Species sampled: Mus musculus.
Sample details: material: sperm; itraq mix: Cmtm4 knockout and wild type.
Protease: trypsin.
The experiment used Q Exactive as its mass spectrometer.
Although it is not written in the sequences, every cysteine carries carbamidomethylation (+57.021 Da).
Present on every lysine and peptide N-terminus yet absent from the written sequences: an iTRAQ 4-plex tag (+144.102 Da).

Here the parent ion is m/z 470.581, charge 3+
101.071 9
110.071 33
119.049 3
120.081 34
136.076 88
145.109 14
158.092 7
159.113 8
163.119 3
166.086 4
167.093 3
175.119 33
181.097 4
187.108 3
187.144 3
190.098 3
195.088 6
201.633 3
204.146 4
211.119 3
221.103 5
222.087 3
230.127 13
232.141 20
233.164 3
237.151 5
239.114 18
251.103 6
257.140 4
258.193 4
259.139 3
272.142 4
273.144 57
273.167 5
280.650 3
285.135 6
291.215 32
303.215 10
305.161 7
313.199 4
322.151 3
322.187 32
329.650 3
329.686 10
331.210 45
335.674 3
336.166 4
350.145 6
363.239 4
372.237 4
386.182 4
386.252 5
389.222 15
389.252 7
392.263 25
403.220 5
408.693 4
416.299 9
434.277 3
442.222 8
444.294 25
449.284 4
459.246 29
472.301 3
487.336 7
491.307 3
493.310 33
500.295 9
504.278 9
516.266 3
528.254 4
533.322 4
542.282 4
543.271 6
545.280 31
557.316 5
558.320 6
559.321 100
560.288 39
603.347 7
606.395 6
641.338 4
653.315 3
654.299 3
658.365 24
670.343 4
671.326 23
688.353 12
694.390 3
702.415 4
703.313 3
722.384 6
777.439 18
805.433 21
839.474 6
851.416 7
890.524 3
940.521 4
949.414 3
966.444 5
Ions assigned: 175.119 y1; 322.187 y2; 459.246 y3; 230.127 y3^2; 280.650 y4^2; 688.353 y5; 851.416 y6; 966.444 y7; 232.141 b1; 331.210 b2; 444.294 b3; 559.321 b4; 722.384 b5; 158.092 y1-NH3; 305.161 y2-NH3; 442.222 y3-NH3; 542.282 y4-H2O; 543.271 y4-NH3; 670.343 y5-H2O; 671.326 y5-NH3; 335.674 y5-H2O^2; 336.166 y5-NH3^2; 949.414 y7-NH3; 313.199 b2-H2O; 204.146 a1; 303.215 a2; 416.299 a3; 694.390 a5; 211.119 int(TH-CO); 221.103 int(TH-H2O); 239.114 int(TH); 257.140 int(HF-CO); 285.135 int(HF); 386.182 int(THF); 101.071 immonium Q; 110.071 immonium H; 120.081 immonium F; 136.076 immonium Y; 145.109 cleaved tag
Peptide candidates:
  SVIDYQTHFR	near certain
Modified residues: only the fixed ones
Intensity explained: 55%
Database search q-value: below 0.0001
Source protein: Transmembrane emp24 domain-containing protein 7 (Tmed7, D3YZZ5)
Species: Mus musculus
Precursor neutral mass: 1408.721 Da
Order taken from the database: none